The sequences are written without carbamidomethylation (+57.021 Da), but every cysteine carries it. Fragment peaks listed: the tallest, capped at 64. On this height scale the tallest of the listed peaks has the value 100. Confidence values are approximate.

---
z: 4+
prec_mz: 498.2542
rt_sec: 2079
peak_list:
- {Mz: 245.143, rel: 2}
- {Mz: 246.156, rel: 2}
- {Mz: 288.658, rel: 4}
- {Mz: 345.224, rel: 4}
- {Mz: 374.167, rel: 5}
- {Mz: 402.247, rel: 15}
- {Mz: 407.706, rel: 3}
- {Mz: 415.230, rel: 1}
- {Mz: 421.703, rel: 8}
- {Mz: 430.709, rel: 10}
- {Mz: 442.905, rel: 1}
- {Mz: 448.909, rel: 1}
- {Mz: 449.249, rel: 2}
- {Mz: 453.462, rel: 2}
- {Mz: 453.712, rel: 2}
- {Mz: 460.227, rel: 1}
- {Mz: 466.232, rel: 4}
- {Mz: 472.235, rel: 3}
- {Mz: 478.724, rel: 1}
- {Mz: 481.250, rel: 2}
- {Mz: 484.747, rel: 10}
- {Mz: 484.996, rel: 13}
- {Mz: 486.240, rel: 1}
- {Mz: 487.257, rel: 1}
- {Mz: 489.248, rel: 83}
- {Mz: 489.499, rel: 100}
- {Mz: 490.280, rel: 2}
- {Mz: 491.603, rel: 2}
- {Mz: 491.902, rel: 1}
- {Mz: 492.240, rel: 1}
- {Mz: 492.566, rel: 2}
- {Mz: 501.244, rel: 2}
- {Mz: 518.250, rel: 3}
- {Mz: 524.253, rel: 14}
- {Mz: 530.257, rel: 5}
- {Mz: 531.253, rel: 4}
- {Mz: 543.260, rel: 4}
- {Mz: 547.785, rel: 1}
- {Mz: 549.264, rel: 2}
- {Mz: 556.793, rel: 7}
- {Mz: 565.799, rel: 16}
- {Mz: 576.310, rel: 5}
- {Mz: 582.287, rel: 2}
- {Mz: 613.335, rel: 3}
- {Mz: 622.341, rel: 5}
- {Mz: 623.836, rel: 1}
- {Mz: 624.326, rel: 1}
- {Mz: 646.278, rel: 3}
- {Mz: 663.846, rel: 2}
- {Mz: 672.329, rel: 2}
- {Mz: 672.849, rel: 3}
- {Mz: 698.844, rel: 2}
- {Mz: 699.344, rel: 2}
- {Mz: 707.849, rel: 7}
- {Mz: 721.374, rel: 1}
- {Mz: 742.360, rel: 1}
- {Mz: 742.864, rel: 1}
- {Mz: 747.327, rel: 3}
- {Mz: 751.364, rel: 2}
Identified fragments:
246.156: y2 +AR
345.224: y3 +V
402.247: y4 +G
245.143: y5^2+ +S
576.310: y6 +S
288.658: y6^2+
565.799: y12^2+
622.341: y13^2+ +L
415.230: y13^3+
448.909: y14^3+ +T
487.257: y15^3+ +D
531.253: b5
646.278: b6 +D
747.327: b7 +T
374.167: b7^2+
430.709: b8^2+ +L
672.329: b13^2+
707.849: b14^2+ +A
472.235: b14^3+
751.364: b15^2+ +S
501.244: b15^3+
530.257: b16^3+ +S
549.264: b17^3+ +G
582.287: b18^3+ +V
556.793: y12-H2O^2+
613.335: y13-H2O^2+
721.374: y15-H2O^2+
421.703: b8-H2O^2+
478.724: b9-H2O^2+
543.260: b10-NH3^2+
698.844: b14-H2O^2+
742.360: b15-H2O^2+
699.344: b14-H2O^2+ isotope
742.864: b15-H2O^2+ isotope
Likeliest peptide: RASSEDTLNKPGSASSGVAR, confident
Modifications: none | Molecular formula: C79H136N28O32 | Precursor mass error: +0.1 ppm | Matched intensity: 35%

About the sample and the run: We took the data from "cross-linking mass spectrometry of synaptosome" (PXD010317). The sample analysed here came from Mus musculus. Sample details: run type: fraction series; strain: C57BL/6; material: hippocampus; extract: synaptosome fraction; treatment: DSSO cross-linking; fraction: SCX fraction 19. Proteolysis: trypsin. Note that the data were acquired on LTQ Orbitrap Elite with CID fragmentation.